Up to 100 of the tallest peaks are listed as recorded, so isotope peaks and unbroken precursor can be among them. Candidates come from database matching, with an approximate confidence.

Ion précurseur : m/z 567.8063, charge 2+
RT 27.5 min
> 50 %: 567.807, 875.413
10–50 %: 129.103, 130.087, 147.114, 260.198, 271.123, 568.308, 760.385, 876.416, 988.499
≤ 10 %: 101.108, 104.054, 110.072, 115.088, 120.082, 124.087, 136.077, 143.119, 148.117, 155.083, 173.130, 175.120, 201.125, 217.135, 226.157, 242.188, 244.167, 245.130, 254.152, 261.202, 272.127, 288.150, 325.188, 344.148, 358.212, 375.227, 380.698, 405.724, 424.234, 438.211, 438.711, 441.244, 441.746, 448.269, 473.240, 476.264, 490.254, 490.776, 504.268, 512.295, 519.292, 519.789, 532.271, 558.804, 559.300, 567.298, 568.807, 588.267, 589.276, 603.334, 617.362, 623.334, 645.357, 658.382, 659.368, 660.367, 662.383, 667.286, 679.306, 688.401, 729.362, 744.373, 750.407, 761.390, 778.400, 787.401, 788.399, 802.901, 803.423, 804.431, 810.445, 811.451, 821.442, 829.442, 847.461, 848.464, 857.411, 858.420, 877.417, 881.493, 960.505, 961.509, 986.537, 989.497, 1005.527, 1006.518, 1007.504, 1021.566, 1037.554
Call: MRPFLDDLK [0.99]
Modified residues: none; Formula: C51H83N13O14S; Precursor mass error: +6.8 ppm; Share of listed intensity explained: 85%; Bonds covered: 7 of 8; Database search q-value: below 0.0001; Protein match: Rossmann fold nucleotide-binding protein (C3Y92_14410, A0A4P6HMD9); Stretches of unproven order: M1-R2
Annotation: b7 = 875.413, precursor 2+ = 567.807, precursor 2+ 13C = 568.308, y2 = 260.198, b7 13C = 876.416, y1 = 147.114, y1-H2O = 129.103, y1-NH3 = 130.087, b6 = 760.385, b8 = 988.499, b2-NH3 = 271.123, b2 = 288.150, y7 = 847.461, y3 = 375.227, b8 13C = 989.497, PFLDD internal = 588.267, b6 13C = 761.390, precursor-H2O 2+ = 558.804, y7 13C = 848.464, y2-H2O = 242.188, b5 = 645.357, a8 = 960.505, b4 = 532.271, y2 13C = 261.202, precursor-H2O 2+ 13C = 559.300, imm M = 104.054, PFLD internal = 473.240, y4 = 490.254, PF-CO internal = 217.135, a5 = 617.362, imm F = 120.082, b7 2+ = 438.211, b6 2+ = 380.698, y5 = 603.334, a8 13C = 961.509, y8-NH3 = 986.537, b7 13C2 = 877.417, b2-NH3 13C = 272.127, PFLDD internal 13C = 589.276, PF internal = 245.130, LDD internal = 344.148, y7 2+ = 424.234, imm K = 101.108, y6 = 750.407, y1 13C = 148.117, precursor 2+ 13C2 = 568.807, PFL internal = 358.212, b7 2+ 13C = 438.711
Another precursor seems to contribute: ISLYAETLPK (2+), giving b2 = 201.125, y2 = 244.167, y6 = 658.382, b7 = 778.400, y7 = 821.442, y9 = 1021.566

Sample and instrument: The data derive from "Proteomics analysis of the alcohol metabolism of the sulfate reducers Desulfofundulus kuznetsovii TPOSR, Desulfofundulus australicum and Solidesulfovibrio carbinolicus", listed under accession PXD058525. The sample: material: cells; genotype: wild type; treatment: electron donor: methanol; dose: 20 mM; medium: sulfate basal medium with cobalt and vitamin B12; time: mid-exponential phase. The peptides come from proteins digested with trypsin. Acquisition: HCD on Orbitrap Exploris 480.